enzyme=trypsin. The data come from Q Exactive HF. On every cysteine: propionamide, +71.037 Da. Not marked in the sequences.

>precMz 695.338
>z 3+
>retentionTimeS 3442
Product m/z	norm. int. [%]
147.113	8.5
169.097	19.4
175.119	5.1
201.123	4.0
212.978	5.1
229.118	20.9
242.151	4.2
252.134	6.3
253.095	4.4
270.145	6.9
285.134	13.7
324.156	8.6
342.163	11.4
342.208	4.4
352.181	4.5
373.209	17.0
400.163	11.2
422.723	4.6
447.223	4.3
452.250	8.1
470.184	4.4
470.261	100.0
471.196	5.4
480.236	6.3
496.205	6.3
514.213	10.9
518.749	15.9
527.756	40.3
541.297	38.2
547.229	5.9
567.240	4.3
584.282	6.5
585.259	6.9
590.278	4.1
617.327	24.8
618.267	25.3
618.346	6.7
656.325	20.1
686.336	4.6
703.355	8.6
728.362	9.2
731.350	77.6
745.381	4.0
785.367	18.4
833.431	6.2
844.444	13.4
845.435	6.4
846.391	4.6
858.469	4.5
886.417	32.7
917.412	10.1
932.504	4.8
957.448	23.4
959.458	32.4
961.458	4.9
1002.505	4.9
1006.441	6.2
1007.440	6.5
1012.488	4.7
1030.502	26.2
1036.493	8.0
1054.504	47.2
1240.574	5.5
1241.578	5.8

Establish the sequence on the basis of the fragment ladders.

For precursor m/z 695.338 and charge 3+: neutral mass 2082.992 Da.

With water plus a proton (19.018) as the starting point, the y ladder from the C-terminus reads:
y1 147.113: +128.095 = K
y3 373.209: +226.096 = a mass that would fit E + P
y4 470.261: +97.052 = P
y5 541.297: +71.036 = A
y6 656.325: +115.028 = D
y7 785.367: +129.042 = E
y8 886.417: +101.050 = T
y9 957.448: +71.031 = A
y10 1054.504: +97.056 = P
y? 1240.574: +186.070 = a mass that would fit W, or A + D, or E + G
Last y ion to whole peptide (MH+): 843.43 = a gap, not read here

b series, read from the N-terminus, beginning at a proton (1.007):
b2 285.134: +284.127 = a mass that would fit F + H
b3 400.163: +115.029 = D
b4 547.229: +147.066 = F
b5 618.267: +71.038 = A
b6 731.350: +113.083 = L/I
b7 844.444: +113.094 = L/I
b8 959.458: +115.014 = D
b9 1030.502: +71.044 = A

Result: {284.127}DFALLDAPATEDAP{226.096}K, incomplete where a mass is shown. Read L as L or I.

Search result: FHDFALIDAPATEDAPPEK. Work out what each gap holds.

FH weighs 284.127, for the gap of 284.127.
PE weighs 226.095, for the gap of 226.096.
The peptide's calculated mass is 2082.990 Da.

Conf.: 0.99
Matched peaks:
470.261: y4
731.350: b6
1054.504: y10
527.756: y10++
541.297: y5
886.417: y8
959.458: b8
1030.502: b9
618.267: b5
957.448: y9
229.118: internal ID
656.325: y6
169.097: internal AP
785.367: y7
373.209: y3
518.749: y10-H2O++
285.134: b2
844.444: b7
400.163: b3
514.213: internal PATED
324.156: internal PPE
703.355: a6
147.113: y1
452.250: y4-H2O
1036.493: y10-H2O
270.145: internal PAT
252.134: internal PAT-H2O
480.236: b8++
547.229: b4
1241.578: y12 isotope
1240.574: y12
471.196: internal HDFA
1002.505: a9
1012.488: b9-H2O
422.723: b7++
253.095: internal HD
447.223: internal DFAL
Probably co-isolated: VTTM(ox)DAELEFAIQPNTTGK (3+), giving b2 201.123, y6 617.327, y7 745.381, y8 858.469, b9 1006.441